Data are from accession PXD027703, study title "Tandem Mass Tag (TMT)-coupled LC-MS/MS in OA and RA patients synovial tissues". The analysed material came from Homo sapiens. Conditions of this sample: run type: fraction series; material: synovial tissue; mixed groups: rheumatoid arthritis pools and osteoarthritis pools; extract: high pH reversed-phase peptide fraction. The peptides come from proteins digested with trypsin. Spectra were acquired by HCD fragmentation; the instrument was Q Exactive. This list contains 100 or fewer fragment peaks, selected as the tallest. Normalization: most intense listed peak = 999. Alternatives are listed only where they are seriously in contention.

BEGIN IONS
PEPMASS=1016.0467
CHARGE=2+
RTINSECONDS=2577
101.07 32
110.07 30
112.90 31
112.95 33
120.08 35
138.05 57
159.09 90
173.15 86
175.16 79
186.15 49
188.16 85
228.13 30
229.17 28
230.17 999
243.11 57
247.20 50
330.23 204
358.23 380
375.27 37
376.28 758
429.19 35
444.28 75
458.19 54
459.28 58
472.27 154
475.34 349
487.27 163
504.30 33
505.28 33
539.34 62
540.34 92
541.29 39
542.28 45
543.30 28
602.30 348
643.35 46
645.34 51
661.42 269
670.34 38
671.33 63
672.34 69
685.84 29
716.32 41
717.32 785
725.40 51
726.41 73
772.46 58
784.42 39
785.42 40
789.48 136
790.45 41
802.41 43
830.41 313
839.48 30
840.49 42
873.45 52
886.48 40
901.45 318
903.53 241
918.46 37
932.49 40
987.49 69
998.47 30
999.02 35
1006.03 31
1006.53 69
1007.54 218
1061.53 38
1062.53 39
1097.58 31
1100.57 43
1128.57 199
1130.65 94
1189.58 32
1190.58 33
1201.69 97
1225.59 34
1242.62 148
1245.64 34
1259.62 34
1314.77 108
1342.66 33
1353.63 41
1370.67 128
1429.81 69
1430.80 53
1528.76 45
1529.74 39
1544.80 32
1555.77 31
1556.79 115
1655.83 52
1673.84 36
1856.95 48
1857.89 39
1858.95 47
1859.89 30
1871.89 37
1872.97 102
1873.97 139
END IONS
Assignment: (tmt)-QEDDLANINQWVK(tmt)
Est. probability: 0.99
Modified residues: a TMT 6/10/11-plex tag on the N-terminus and a TMT 6/10/11-plex tag on K13 | Theoretical neutral mass: 2030.0838 Da | Precursor error: -2.5 ppm | Share of listed intensity explained: 67% | Bond coverage: 11 of 12 | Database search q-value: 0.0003 | From protein: Alpha-2-antiplasmin (SERPINF2, P08697) | Residues: 197-209 | Measured neutral mass: 2030.079 Da | Order not shown by the fragments: N7-I8
Fragment assignments:
imm(Q)	101.07
imm(W)	159.09
int NI	228.13
cleaved tag	230.17
int NQ	243.11
a1	330.23
b1	358.23
y1	376.28
int NQW	429.19
a2	459.28
y2	475.34
b2	487.27
b3	602.30
y3	661.42
b4	717.32
y4-NH3	772.46
y4	789.48
a5	802.41
b5	830.41
a6	873.45
b6	901.45
y5	903.53
p-NH3++	1007.54
a8	1100.57
b8	1128.57
y7	1130.65
y8	1201.69
b9-NH3	1225.59
b9	1242.62
y9	1314.77
b10	1370.67
b12	1655.83